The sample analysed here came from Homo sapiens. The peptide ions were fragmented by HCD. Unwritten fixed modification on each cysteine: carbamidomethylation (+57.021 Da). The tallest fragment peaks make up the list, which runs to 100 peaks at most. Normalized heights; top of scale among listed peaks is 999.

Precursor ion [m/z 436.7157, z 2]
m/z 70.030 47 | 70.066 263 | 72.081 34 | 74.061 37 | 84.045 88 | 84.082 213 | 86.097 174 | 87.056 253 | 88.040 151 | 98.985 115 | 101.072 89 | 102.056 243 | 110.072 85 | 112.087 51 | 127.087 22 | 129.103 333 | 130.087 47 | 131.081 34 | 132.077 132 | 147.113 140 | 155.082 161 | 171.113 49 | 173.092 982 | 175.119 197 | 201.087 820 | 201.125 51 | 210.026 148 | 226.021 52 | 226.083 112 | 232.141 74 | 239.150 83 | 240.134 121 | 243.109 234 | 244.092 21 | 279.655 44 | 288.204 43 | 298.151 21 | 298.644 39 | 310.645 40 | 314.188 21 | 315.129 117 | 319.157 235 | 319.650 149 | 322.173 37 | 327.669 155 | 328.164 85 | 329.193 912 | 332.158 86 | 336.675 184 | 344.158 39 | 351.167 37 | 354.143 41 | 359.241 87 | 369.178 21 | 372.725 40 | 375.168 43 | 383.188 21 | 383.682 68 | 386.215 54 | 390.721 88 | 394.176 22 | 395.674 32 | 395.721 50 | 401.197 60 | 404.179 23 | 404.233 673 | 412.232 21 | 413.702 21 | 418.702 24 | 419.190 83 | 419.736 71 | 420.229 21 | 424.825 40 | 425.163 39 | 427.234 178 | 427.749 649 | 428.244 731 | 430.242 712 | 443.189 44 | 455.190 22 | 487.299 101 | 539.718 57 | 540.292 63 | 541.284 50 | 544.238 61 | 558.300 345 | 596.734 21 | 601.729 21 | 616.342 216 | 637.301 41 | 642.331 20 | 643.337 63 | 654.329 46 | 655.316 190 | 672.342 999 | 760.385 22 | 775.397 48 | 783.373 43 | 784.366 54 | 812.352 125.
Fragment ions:
- 70.066: immonium P
- 74.061: immonium T
- 84.045: immonium E-H2O
- 87.056: immonium N
- 101.072: immonium Q
- 102.056: immonium E
- 112.087: immonium R-NH3
- 127.087: PG-CO internal
- 155.082: PG internal
- 173.092: a2
- 175.119: y1
- 201.087: b2
- 226.083: EN-H2O internal
- 232.141: y2
- 243.109: NQ internal
- 244.092: EN internal
- 279.655: y5 2+
- 315.129: b3
- 327.669: y6-H2O 2+
- 328.164: y6-NH3 2+
- 329.193: y3
- 336.675: y6 2+
- 344.158: NQT internal
- 401.197: y7 2+
- 412.232: y4-H2O
- 430.242: y4
- 443.189: b4
- 540.292: y5-H2O
- 544.238: b5
- 558.300: y5
- 654.329: y6-H2O
- 655.316: y6-NH3
- 672.342: y6
- 783.373: y7-H2O
- 784.366: y7-NH3
What it could be:
1. AENQTPGR | secure, 99%
Mods: none | Formula: C34H57N13O14 | Calculated mass: 871.4148 Da | Mass error: +2.4 ppm | Bond coverage: 7 of 7 | From protein: Paraneoplastic antigen-like protein 5 (PNMA5, Q96PV4) | Protein positions: 414-421 | Taxon: Homo sapiens | Measured neutral mass: 871.417 Da | Residues whose order the peaks leave open: none